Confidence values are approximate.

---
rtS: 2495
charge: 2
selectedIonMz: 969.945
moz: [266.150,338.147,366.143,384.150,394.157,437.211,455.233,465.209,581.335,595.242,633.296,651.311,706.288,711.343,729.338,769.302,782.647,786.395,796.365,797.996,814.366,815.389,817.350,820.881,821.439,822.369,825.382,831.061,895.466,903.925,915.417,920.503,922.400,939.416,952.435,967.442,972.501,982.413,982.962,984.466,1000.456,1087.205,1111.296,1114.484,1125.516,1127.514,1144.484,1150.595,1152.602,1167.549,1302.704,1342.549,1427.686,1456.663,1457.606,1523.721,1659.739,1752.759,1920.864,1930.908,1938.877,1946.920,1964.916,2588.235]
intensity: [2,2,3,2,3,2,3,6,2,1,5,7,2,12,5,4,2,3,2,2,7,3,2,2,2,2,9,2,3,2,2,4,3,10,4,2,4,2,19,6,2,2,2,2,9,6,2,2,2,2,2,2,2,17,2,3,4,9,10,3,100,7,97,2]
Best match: SVAN[-17.0265]GAPAYWNNPYFER, probability 0.35
Assigned peaks:
b6-H2O: 465.21
b8-H2O: 633.30
b8: 651.31
y5: 711.34
b9-H2O: 796.37
b9: 814.37
y6: 825.38
y7-NH3: 922.40
y7: 939.42
b10: 1000.46
b11: 1114.48
y8: 1125.52
y11: 1456.66
y15: 1752.76
parent: 1938.88

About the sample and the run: In terms of species, the sample is from Flavobacterium johnsoniae. Enzymatic digestion was performed using trypsin. What were the spectra measured on? timsTOF Pro.